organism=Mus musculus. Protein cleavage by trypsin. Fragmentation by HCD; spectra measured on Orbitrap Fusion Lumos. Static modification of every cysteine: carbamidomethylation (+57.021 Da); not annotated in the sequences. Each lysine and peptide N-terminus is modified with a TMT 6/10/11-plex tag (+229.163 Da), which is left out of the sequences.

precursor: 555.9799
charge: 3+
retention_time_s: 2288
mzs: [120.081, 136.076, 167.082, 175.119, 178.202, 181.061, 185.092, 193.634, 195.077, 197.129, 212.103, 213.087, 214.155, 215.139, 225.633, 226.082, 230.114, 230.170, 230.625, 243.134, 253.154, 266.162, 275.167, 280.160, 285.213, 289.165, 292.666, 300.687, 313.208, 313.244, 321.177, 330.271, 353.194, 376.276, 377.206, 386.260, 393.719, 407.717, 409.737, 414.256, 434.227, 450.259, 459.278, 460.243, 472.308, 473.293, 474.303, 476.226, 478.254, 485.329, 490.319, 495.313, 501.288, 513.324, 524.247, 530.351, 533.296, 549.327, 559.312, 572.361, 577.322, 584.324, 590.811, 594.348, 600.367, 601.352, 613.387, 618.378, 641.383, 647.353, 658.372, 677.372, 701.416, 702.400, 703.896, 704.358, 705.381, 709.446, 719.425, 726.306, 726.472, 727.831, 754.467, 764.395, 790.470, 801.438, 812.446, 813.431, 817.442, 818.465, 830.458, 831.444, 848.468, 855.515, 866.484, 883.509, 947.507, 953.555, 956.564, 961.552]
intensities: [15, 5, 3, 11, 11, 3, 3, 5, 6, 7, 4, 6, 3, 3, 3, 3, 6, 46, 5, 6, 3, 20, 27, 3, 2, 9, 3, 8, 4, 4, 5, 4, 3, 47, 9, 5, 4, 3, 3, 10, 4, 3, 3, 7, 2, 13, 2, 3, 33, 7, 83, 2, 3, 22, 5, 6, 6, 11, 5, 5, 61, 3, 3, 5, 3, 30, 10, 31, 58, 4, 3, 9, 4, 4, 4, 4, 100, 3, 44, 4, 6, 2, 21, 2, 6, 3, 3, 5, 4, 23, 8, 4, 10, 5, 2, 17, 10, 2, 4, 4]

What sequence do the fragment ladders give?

The precursor is at m/z 555.9799, its charge is 3+, and its neutral mass is 1664.918 Da.

y ladder from the C-terminus, baseline water + proton = 19.018:
y1 376.276: +357.258 = K(+229.16)
y2 490.319: +114.043 = N
y3 618.378: +128.059 = Q
y4 719.425: +101.047 = T
y5 848.468: +129.043 = E
y6 961.552: +113.084 = L/I
Remainder from the last y ion to MH+: 704.37 = an unread stretch

b ions in order from the N-terminus, measured from a proton (1.007):
b1 377.206: +376.199 = M(+15.99) with the terminal +229.16
b2 478.254: +101.048 = T
b3 577.322: +99.068 = V
b4 705.381: +128.059 = Q
b5 818.465: +113.084 = L/I
b6 947.507: +129.042 = E

M[Oxidation]TVQLETQNK, calculated mass 1664.917 Da, is the peptide that was matched. The mass differences alone cannot distinguish L from I.

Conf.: 0.99
Interpreted peaks: 212.103 = int TQ-H2O; 215.139 = int LE-CO; 230.114 = int TQ; 230.170 = tag ion; 243.134 = int LE; 376.276 = y1+; 377.206 = b1+; 414.256 = b2-CH4SO+; 450.259 = a2+; 460.243 = b2-H2O+; 472.308 = y2-H2O+; 473.293 = y2-NH3+; 478.254 = b2+; 490.319 = y2+; 513.324 = b3-CH4SO+; 549.327 = a3+; 559.312 = b3-H2O+; 577.322 = b3+; 600.367 = y3-H2O+; 601.352 = y3-NH3+; 618.378 = y3+; 641.383 = b4-CH4SO+; 701.416 = y4-H2O+; 702.400 = y4-NH3+; 705.381 = b4+; 719.425 = y4+; 754.467 = b5-CH4SO+; 790.470 = a5+; 801.438 = b5-NH3+; 818.465 = b5+; 830.458 = y5-H2O+; 831.444 = y5-NH3+; 848.468 = y5+; 883.509 = b6-CH4SO+; 947.507 = b6+; 961.552 = y6+